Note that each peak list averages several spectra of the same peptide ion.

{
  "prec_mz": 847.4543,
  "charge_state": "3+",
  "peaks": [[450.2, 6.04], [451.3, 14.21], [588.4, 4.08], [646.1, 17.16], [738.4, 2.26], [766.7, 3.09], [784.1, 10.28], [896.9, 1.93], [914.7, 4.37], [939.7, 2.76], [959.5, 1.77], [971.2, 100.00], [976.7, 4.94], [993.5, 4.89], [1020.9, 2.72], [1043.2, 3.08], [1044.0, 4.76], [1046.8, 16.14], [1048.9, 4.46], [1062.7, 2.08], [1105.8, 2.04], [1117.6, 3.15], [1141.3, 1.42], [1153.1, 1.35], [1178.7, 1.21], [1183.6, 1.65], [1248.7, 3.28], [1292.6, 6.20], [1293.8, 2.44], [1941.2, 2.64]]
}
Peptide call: [iTRAQ8plex]-ELDLFASLVNC[Carbamidomethyl]FNLPGLASR - uncertain
Fragment annotation: b11++ at 784.1 | b13++ at 914.7 | b14++ at 971.2 | b6 at 993.5 | b7-H2O at 1062.7 | y10-NH3 at 1117.6 | y11 at 1248.7 | b9 at 1292.6 | b9 isotope at 1293.8 | b14 at 1941.2

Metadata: Species of origin: Arabidopsis thaliana. Fragmentation by CID. Fragments were measured at unit resolution, so match them within 0.5 m/z.